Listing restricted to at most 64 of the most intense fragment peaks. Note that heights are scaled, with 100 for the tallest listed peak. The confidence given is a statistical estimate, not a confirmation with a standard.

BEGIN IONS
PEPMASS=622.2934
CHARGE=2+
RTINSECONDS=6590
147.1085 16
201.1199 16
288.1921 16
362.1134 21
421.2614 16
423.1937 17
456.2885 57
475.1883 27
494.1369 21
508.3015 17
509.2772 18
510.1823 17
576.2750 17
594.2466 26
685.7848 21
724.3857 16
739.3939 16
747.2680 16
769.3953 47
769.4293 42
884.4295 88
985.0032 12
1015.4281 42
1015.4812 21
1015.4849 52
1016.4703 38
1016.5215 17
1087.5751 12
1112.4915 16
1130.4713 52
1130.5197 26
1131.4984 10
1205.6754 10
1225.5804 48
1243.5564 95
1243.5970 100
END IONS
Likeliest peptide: LDMDFNSFVR
Match confidence: secure, 99%
Calculated mass: 1242.5703 Da | Mass error: +1.6 ppm | Intensity explained: 26% | Bond coverage: 5 of 9 | Source protein: Tubulin polymerization-promoting protein (D915_001076, A0A2H1CVK1) | Location: 56-65 | Organism: Fasciola hepatica | Order not fixed by the main ion series: F5-S7, F8-R10
Assignments: a2 = 201.1199 | y3 = 421.2614 | b4 = 475.1883 | y6 = 769.3953 | y7 = 884.4295 | y8 = 1015.4812 | y9-H2O = 1112.4915 | y9 = 1130.4713

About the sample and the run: Biological source: Fasciola hepatica. The study characterises the protein cargo of extracellular vesicles released in vitro by adult Fasciola hepatica and isolated by a gravity flow dialysis method, comparing it with vesicles from differential centrifugation, and tests their immunomodulatory effects on murine dendritic cells. The deposited data are a shotgun proteomics identification of the gravity-flow vesicles. Sample details: material: extracellular vesicles from excretory-secretory products; time: adult stage, 5 h culture; extract: gravity flow dialysis isolation. Digestion of the proteins employed trypsin.